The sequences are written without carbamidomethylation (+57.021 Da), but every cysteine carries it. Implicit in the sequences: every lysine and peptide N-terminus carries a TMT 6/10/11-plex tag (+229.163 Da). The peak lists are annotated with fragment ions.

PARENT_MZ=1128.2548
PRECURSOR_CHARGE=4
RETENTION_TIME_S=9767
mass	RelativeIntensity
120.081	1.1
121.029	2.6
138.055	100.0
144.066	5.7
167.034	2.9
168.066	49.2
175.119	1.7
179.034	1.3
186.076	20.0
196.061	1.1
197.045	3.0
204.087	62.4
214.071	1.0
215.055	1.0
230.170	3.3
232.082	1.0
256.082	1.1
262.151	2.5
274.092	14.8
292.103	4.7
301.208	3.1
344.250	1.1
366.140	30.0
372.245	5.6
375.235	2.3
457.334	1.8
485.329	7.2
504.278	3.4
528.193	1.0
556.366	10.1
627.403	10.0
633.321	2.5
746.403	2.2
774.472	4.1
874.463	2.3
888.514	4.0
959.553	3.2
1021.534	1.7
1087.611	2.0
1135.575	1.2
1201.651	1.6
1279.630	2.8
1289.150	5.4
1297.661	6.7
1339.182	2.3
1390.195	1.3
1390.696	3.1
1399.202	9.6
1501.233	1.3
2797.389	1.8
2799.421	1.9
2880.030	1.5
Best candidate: unidentified
Observed mass: 4508.990 Da

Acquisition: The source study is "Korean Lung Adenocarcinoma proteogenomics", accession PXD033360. Taxon: Homo sapiens. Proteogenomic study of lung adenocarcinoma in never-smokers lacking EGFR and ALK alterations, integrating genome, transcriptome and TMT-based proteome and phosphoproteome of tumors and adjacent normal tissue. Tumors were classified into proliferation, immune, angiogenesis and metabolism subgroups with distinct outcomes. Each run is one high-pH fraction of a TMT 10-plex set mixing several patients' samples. The sample: material: lung tissue; clinical group: never-smoker lung adenocarcinoma without EGFR or ALK alteration; extract: tryptic peptides, high-pH reversed-phase fraction, global proteome; fraction: 18. enzyme=trypsin. Instrument: Q Exactive (fragmentation by HCD).